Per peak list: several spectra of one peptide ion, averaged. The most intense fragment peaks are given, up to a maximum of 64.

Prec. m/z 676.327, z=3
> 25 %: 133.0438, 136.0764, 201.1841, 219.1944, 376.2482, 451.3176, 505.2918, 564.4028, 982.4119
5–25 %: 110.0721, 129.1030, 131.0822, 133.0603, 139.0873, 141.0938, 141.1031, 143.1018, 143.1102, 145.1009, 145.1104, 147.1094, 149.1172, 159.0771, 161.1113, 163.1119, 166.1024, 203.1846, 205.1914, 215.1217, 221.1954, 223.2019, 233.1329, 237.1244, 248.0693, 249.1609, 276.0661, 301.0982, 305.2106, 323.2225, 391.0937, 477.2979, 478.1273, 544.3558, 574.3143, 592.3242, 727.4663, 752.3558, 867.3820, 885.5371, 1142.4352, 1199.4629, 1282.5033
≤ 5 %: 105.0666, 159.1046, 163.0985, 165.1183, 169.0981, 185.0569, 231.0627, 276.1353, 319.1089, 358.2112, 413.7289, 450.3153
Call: [iTRAQ8plex]-AESC[Carbamidomethyl]DDC[Carbamidomethyl]GTYLK[iTRAQ8plex]
Match probability: 0.99
Monoisotopic mass: 2025.9597 Da; Stretches of unproven order: none
Identified fragments: 131.0822 GT-CO internal, 133.0438 Imm-C(cam), 136.0764 Imm-Y, 159.0771 GT internal, 231.0627 DD internal, 248.0693 SC[Carbamidomethyl] internal, 276.0661 C[Carbamidomethyl]D internal, 301.0982 C[Carbamidomethyl]GT-H2O internal, 305.2106 cleaved tag, 319.1089 C[Carbamidomethyl]GT internal, 376.2482 b1, 391.0937 C[Carbamidomethyl]DD internal, 451.3176 y1, 477.2979 a2, 478.1273 SC[Carbamidomethyl]DD internal, 505.2918 b2, 564.4028 y2, 574.3143 b3-H2O, 592.3242 b3, 727.4663 y3, 752.3558 b4, 867.3820 b5, 885.5371 y5, 982.4119 b6, 1142.4352 b7, 1199.4629 b8, 1282.5033 b9-H2O

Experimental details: This sample is of Escherichia coli origin. Ion dissociation was performed by HCD.